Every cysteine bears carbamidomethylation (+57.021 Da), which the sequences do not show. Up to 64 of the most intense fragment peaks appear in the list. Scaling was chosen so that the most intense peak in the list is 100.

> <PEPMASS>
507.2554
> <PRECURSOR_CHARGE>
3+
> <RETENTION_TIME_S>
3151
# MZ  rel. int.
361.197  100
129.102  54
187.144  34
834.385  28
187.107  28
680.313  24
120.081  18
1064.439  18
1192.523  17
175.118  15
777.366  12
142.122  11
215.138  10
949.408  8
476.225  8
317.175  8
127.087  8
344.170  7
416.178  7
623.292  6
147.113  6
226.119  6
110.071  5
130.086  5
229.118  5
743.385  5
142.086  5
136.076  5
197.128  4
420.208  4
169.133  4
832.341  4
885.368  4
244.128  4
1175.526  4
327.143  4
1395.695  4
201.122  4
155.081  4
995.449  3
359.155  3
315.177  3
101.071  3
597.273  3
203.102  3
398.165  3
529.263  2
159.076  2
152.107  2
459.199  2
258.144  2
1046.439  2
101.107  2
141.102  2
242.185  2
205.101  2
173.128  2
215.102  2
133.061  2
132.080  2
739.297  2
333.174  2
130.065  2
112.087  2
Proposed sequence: ITIKDDGPGFDWR (99%)
Theoretical neutral mass: 1518.7467 Da; Intensity explained: 62%; Cleavages seen: 11 of 12; Protein: Cyclic nucleotide-binding domain-containing protein (HMPREF9195_00353, A0AA87NTG0); Location: 244-256; Observed mass: 1518.744 Da; Order not shown by the fragments: I1-T2
Annotated peaks: 101.107 -> immonium K; 112.087 -> immonium R-NH3; 120.081 -> immonium F; 127.087 -> internal-GP-CO; 155.081 -> internal-GP; 175.118 -> y1; 187.144 -> a2; 197.128 -> b2-H2O; 215.138 -> b2; 242.185 -> internal-IK; 244.128 -> internal-KD; 344.170 -> y2-NH3; 359.155 -> internal-KDD; 361.197 -> y2; 416.178 -> internal-KDDG; 459.199 -> y3-NH3; 476.225 -> y3; 623.292 -> y4; 680.313 -> y5; 743.385 -> b7; 777.366 -> y6; 834.385 -> y7; 949.408 -> y8; 1064.439 -> y9; 1192.523 -> y10

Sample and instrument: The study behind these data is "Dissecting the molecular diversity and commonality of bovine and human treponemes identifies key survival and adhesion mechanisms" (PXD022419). Sample conditions: material: cell pellet. The proteins were cleaved with trypsin. Measurements were performed with Q Exactive as the instrument.